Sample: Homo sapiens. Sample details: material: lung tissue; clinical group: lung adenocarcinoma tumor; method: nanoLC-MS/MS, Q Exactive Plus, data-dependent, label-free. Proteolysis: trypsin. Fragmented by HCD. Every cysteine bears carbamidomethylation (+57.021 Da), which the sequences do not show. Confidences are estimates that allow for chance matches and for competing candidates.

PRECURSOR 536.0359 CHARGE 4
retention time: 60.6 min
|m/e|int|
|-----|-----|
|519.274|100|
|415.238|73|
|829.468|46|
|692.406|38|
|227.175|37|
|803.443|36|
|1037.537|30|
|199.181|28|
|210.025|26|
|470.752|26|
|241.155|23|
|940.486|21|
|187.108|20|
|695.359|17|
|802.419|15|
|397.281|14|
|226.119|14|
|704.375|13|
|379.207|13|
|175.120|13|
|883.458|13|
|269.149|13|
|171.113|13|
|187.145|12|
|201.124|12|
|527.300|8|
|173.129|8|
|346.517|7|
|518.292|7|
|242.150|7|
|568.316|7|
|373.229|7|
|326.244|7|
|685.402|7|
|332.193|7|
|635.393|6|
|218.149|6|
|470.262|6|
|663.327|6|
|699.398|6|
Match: MKLPQFGISTPGSDLHVNAK via the M+1 peak
Estimated probability: 90%
Formula: C95H154N26O28S
Matched intensity: 33%
Protein's organism: Homo sapiens
Neutral mass: 2140.114 Da (M+1 peak)
Residues the ladder does not order: M1-L3, P4-G7, I8-T10, S13-L15, H16-V17, A19-K20
Marked peaks:
ion	m/z
y10^2	519.274
y10	1037.537
y9^2	470.752
y9	940.486
b7	802.419
y8	883.458
y2-NH3	201.124
y10^3	346.517
y5	568.316
b3	373.229
y3	332.193
y2	218.149